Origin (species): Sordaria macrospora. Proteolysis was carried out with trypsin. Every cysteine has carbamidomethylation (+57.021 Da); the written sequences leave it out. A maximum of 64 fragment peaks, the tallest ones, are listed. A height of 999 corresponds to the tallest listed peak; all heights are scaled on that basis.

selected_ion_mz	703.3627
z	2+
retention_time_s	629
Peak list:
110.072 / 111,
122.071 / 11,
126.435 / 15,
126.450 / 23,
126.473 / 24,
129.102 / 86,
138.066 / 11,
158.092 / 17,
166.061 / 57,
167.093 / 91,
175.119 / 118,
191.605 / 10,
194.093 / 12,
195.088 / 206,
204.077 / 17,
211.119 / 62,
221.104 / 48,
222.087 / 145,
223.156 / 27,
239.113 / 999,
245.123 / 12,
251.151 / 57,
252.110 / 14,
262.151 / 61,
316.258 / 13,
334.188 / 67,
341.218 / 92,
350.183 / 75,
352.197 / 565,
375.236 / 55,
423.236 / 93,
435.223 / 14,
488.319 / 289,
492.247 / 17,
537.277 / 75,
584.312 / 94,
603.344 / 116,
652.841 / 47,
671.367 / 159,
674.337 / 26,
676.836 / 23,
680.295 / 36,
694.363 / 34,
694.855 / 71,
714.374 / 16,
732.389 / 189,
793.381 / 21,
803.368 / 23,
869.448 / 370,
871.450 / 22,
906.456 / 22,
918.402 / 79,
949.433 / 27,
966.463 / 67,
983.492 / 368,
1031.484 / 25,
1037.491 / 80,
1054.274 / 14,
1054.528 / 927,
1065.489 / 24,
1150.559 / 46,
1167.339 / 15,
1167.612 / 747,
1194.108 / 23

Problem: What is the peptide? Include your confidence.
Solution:
#1 THLANHEDIISR [confident, 99%]

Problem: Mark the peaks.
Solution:
* 110.072 = imm H
* 158.092 = y1-NH3+
* 175.119 = y1+
* 211.119 = a2+
* 221.104 = b2-H2O+
* 223.156 = internal-HL-CO
* 239.113 = b2+
* 245.123 = y2-NH3+
* 251.151 = internal-HL
* 252.110 = internal-NH
* 262.151 = y2+
* 334.188 = b3-H2O+
* 352.197 = b3+
* 375.236 = y3+
* 423.236 = b4+
* 435.223 = y7++
* 488.319 = y4+
* 492.247 = y8++
* 537.277 = b5+
* 584.312 = y10++
* 603.344 = y5+
* 652.841 = y11++
* 674.337 = b6+
* 694.363 = prec-H2O++
* 694.855 = prec-NH3++
* 714.374 = y6-H2O+
* 732.389 = y6+
* 869.448 = y7+
* 918.402 = b8+
* 966.463 = y8-NH3+
* 983.492 = y8+
* 1031.484 = b9+
* 1037.491 = y9-NH3+
* 1054.528 = y9+
* 1167.612 = y10+

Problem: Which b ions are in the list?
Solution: b2, b3, b4, b5, b6, b8 and b9.